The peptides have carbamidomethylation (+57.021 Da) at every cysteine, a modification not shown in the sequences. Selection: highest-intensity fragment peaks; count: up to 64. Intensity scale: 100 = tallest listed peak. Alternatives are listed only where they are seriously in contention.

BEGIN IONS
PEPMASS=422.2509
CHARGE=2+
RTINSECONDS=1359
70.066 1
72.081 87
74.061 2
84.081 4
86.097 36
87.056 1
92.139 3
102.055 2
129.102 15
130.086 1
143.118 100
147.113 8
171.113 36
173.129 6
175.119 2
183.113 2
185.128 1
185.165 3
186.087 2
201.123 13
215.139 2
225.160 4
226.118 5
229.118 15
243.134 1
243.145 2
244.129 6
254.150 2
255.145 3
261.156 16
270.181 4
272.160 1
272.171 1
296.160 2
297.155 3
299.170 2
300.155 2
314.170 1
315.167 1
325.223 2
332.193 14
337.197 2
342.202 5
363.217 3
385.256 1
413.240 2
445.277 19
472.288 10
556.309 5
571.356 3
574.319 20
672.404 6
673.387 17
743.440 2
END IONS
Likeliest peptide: GLVELANK (0.99)
Molecular formula: C37H66N10O12 | Calculated monoisotopic mass: 842.4862 Da | Mass error: +1.3 ppm | Cleavages seen: 6 of 7 | Organism: Tepidimicrobium xylanilyticum | Precursor neutral mass: 842.487 Da | Stretches of unproven order: G1-L2
Peak labels:
72.081: immonium V
84.081: immonium K-NH3
86.097: immonium L/I
87.056: immonium N
102.055: immonium E
129.102: y1-H2O
130.086: y1-NH3
143.118: a2
147.113: y1
171.113: b2
185.128: internal LA
186.087: internal AN
201.123: internal VE-CO
215.139: internal EL-CO
229.118: internal VE
243.134: internal EL
243.145: y2-H2O
244.129: y2-NH3
261.156: y2
270.181: b3
296.160: internal ELA-H2O
299.170: internal LAN
314.170: internal ELA
315.167: y3-NH3
332.193: y3
337.197: y6++
342.202: internal LVE
413.240: p-H2O++
445.277: y4
556.309: y5-H2O
574.319: y5
673.387: y6

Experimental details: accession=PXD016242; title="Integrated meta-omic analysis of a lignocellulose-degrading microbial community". Conditions of this sample: organism: SEM1b microbial consortium (Ruminiclostridium thermocellum, Coprothermobacter proteolyticus, Methanothermobacter thermautotrophicus and others); material: cells from culture; medium: spruce cellulose medium; time: 23 h. Enzyme used for proteolysis: trypsin. Fragmentation by HCD; spectra measured on Q Exactive.